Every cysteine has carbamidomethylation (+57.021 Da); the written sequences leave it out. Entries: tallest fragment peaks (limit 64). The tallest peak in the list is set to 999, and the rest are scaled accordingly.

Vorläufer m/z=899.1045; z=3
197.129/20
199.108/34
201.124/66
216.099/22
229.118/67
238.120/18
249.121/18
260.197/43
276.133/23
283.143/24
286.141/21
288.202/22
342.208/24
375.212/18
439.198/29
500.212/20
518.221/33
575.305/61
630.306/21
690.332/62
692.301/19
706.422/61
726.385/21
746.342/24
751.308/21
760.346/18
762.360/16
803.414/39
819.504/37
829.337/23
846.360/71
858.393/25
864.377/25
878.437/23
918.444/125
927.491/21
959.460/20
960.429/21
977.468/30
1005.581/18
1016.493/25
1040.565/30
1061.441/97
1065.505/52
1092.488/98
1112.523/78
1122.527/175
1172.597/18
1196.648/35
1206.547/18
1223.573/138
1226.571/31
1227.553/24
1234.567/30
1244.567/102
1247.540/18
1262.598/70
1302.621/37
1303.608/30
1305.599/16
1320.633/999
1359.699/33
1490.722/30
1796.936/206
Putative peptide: TNDATM(ox)TILDIGLPTGFDIDEADLK, 0.99
Modified residues: oxidation on M6
Formula: C116H187N27O44S
Matched intensity: 67%
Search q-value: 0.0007
From protein: Complement C3 (c3a.2, Q3MU74)
Location: 1384-1408
Organism: Danio rerio
Neutral mass: 2694.292 Da
Order not fixed by the main ion series: T1-N2, D3-I8, E21-D23, L24-K25
Fragment ions:
| m/z | ion |
|---|---|
| 260.197 | y2+ |
| 575.305 | y5+ |
| 690.332 | y6+ |
| 803.414 | y7+ |
| 918.444 | y8+ |
| 1065.505 | y9+ |
| 1122.527 | y10+ |
| 1223.573 | y11+ |
| 1320.633 | y12+ |
| 1490.722 | y14+ |
| 216.099 | b2+ |
| 864.377 | b8+ |
| 977.468 | b9+ |
| 1092.488 | b10+ |
| 1262.598 | b12+ |
| 1206.547 | y11-NH3+ |
| 1302.621 | y12-H2O+ |
| 1303.608 | y12-NH3+ |
| 846.360 | b8-H2O+ |
| 959.460 | b9-H2O+ |
| 960.429 | b9-NH3+ |
| 1244.567 | b12-H2O+ |
| 199.108 | internal PT |
| 201.124 | internal LD-CO |
| 229.118 | internal LD |
| 286.141 | internal DIG |
| 518.221 | internal PTGFD |

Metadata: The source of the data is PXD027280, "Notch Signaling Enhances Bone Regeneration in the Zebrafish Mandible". Species sampled: Danio rerio. Conditions of this sample: material: regenerating mandible tissue. Proteolysis: trypsin. The mass spectrometer was Q Exactive HF. Fragment m/z values are singly charged equivalents where a charge could be assigned, and as recorded otherwise.